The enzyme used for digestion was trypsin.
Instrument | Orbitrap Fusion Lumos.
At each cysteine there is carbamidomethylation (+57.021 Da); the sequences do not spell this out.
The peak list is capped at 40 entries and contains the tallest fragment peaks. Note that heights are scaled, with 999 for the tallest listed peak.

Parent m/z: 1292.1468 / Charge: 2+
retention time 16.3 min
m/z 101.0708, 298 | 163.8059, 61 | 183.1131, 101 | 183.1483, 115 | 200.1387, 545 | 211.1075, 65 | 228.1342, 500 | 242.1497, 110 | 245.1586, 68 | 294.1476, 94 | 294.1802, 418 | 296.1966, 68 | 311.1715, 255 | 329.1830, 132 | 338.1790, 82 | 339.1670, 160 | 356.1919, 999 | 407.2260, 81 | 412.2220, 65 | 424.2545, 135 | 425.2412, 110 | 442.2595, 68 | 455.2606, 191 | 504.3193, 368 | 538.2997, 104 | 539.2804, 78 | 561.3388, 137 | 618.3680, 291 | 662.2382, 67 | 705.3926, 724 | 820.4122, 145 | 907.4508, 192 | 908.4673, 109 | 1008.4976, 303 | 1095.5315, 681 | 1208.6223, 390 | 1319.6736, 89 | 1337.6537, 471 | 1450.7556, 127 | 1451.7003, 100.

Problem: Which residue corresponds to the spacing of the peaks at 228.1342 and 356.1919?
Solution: A difference of 128.0577 is observed; it matches glutamine (Q), residue mass 128.0586.

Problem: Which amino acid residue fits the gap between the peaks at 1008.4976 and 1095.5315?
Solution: Measured gap 87.0339 versus residue mass 87.0320: a match to serine (S).

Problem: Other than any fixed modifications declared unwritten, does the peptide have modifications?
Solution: No.

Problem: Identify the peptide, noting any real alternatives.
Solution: NLQVTLEDGYIELSTSDSGGPIFK (0.99)

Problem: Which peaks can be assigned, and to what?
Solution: 294.1802: y(2); 504.3193: y(4); 561.3388: y(5); 705.3926: y(7); 820.4122: y(8); 907.4508: y(9); 1008.4976: y(10); 1095.5315: y(11); 1208.6223: y(12); 1337.6537: y(13); 228.1342: b(2); 356.1919: b(3); 455.2606: b(4); 211.1075: b(2)-NH3; 338.1790: b(3)-H2O; 339.1670: b(3)-NH3; 538.2997: b(5)-H2O; 539.2804: b(5)-NH3; 200.1387: a(2); 242.1497: internal LQ; 311.1715: internal QVT-H2O; 329.1830: internal QVT; 101.0708: imm. Q

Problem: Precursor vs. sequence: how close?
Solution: m/z calculated: 1292.1449. Resulting error: +1.5 ppm.